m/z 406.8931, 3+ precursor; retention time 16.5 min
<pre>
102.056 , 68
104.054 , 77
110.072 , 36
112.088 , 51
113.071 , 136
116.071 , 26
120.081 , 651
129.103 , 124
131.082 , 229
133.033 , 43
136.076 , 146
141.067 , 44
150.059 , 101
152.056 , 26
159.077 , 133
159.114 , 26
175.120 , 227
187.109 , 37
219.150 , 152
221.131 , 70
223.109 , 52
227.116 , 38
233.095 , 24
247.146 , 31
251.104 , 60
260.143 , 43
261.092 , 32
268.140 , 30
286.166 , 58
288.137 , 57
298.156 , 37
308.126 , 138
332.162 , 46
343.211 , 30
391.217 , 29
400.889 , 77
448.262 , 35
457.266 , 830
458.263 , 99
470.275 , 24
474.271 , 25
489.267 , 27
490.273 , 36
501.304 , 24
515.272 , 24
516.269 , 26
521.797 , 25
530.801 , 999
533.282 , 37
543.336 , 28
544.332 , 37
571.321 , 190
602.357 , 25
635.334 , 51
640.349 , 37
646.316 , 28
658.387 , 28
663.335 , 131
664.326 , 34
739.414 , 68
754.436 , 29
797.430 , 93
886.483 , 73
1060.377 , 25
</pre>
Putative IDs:
  GTFVSRPALDR (firm, 98%)
PTMs: none
Chemical formula: C53H87N17O16
Mass error: +4.8 ppm
Explained intensity: 64%
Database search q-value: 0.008
Observed mass: 1217.657 Da
Residues whose order the peaks leave open: G1-T2, V4-R6, A8-D10
Fragment annotation: 175.120 [y1], 474.271 [y4], 571.321 [y5], 286.166 [y5++], 457.266 [y8++], 530.801 [y9++], 159.077 [b2], 797.430 [y7-NH3], 448.262 [y8-H2O++], 521.797 [y9-H2O++], 141.067 [b2-H2O], 288.137 [b3-H2O], 131.082 [a2], 400.889 [parent-H2O+++], 159.114 [int(VS-CO)], 187.109 [int(VS)], 219.150 [int(FV-CO)], 247.146 [int(FV)], 343.211 [int(VSR)], 112.088 [immonium R-NH3], 120.081 [immonium F]

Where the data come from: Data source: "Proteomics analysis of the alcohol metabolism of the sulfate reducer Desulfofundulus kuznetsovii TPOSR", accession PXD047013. Sample origin: Desulfofundulus sp. TPOSR. Experimental condition: strain: TPOSR (DSM 110707); genome: GCF_011393055.1; material: cells; treatment: lactate (20 mM) as electron donor; time: mid-exponential phase. The digest was prepared with trypsin. The measurements used Orbitrap Exploris 480 as the mass spectrometer and HCD for fragmentation.